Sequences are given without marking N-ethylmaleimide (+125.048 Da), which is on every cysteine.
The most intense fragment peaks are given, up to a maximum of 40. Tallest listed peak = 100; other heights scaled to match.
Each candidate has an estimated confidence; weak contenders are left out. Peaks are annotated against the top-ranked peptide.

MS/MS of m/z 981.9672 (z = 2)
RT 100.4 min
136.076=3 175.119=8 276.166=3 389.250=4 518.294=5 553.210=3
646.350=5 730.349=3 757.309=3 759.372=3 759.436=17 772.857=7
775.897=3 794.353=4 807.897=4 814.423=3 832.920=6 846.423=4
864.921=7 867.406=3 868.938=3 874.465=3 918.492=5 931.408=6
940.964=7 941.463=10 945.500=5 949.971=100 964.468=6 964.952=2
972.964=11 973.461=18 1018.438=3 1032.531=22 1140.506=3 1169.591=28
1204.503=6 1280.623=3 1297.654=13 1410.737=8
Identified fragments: Imm-Y 136.076 | y1 175.119 | y2 276.166 | y3 389.250 | y4 518.294 | b5 553.210 | y5 646.350 | b7-64 730.349 | y6 759.436 | y14-64^2 775.897 | b7 794.353 | y14^2 807.897 | y15-64^2 832.920 | y15^2 864.921 | b8-64 867.406 | y7 874.465 | b8 931.408 | y8 945.500 | precursor-64^2 949.971 | precursor-18^2 972.964 | precursor-17^2 973.461 | b9 1018.438 | y9 1032.531 | b11-64 1140.506 | y10 1169.591 | b11 1204.503 | y11-17 1280.623 | y11 1297.654 | y12 1410.737
Suggested sequence: YANGM[Oxidation]IQHSADIQELTR - very high
PTMs: oxidation on M5
Theoretical neutral mass: 1961.9265 Da
Mass error: -3.4 ppm
Cleavages seen: 14 of 16
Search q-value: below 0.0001
Source protein: Nucleoprotein TPR (Mgtor, A1Z8P9)
Taxon: Drosophila melanogaster
Measured neutral mass: 1961.920 Da

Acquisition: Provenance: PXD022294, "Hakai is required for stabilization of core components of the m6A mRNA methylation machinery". The sample under study is from Drosophila melanogaster. Sample details: strain: S2R+; material: cells; genotype: control knockdown (lacZ dsRNA). Proteins were subjected to digestion with trypsin. Spectra were acquired by HCD fragmentation; the instrument was Q Exactive Plus.